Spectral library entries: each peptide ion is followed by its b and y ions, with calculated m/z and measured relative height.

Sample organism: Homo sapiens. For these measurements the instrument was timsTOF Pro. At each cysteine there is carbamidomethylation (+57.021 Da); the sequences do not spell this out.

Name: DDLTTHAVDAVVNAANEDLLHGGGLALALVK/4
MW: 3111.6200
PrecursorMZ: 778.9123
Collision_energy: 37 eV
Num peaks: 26
445.193 612 b4
484.720 575 b9++
520.238 895 b10++
569.772 445 b11++
619.307 403 b12++
631.403 784 y13++
676.328 570 b13++
683.299 293 b6
688.917 188 y14++
711.847 549 b14++
753.438 387 y15++
754.337 743 b7
810.459 518 y16++
845.978 999 y17++
853.405 507 b8
881.497 424 y18++
898.572 350 y10
938.518 377 y19++
968.432 419 b9
988.052 162 y20++
1035.631 256 y11
1039.469 361 b10
1138.537 439 b11
1148.715 293 y12
1237.606 361 b12
1285.628 371 b26++

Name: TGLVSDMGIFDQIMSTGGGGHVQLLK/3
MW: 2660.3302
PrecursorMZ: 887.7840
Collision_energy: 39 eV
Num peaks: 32
260.197 697 y2
272.160 565 b3
371.229 679 b4
373.281 577 y3
458.261 480 b5
483.280 879 y10++
501.340 617 y4
533.804 999 y11++
573.288 668 b6
577.320 577 y12++
600.408 548 y5
642.840 588 y13++
704.328 571 b7
737.467 382 y6
761.350 200 b8
820.925 771 y16++
851.510 451 y8
874.434 457 b9
894.459 491 y17++
908.531 303 y9
951.001 651 y18++
965.553 485 y10
979.512 451 y19++
1045.032 428 y20++
1066.600 314 y11
1102.546 599 y21++
1136.529 68 b11
1146.062 999 y22++
1153.632 628 y12
1195.596 417 y23++
1264.588 320 b12
1284.673 148 y13

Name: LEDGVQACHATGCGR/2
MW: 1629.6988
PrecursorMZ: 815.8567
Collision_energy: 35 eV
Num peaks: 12
358.161 746 b3
449.193 329 y4
550.240 512 y5
621.277 576 y6
642.309 999 b6
758.336 594 y7
918.367 487 y8
1010.436 480 b9
1117.463 341 y10
1273.552 70 y12
1388.579 367 y13
1399.573 436 b13

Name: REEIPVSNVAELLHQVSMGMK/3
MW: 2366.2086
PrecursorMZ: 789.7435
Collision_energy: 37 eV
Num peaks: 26
278.153 268 y2
313.169 471 b5++
406.219 999 b7++
415.194 203 b3
512.775 430 b9++
528.278 180 b4
548.293 376 b10++
553.247 68 y5
572.304 200 y10++
612.815 41 b11++
652.316 203 y6
669.357 308 b12++
724.399 284 b6
780.374 149 y7
794.428 284 b14++
811.431 281 b7
858.457 298 b15++
907.992 582 b16++
917.433 250 y8
925.474 250 b8
1024.542 173 b9
1030.517 207 y9
1095.579 217 b10
1143.601 291 y10
1224.622 75 b11
1450.790 71 b13

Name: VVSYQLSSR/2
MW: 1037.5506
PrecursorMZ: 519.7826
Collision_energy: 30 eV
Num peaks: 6
349.183 333 y3
462.267 999 y4
590.326 232 y5
753.389 412 y6
840.421 938 y7
939.489 464 y8

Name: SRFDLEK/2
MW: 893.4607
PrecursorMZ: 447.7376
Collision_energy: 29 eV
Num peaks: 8
276.155 173 y2
389.239 41 y3
391.209 89 b3
504.266 173 y4
506.236 999 b4
619.320 176 b5
651.335 109 y5
748.362 329 b6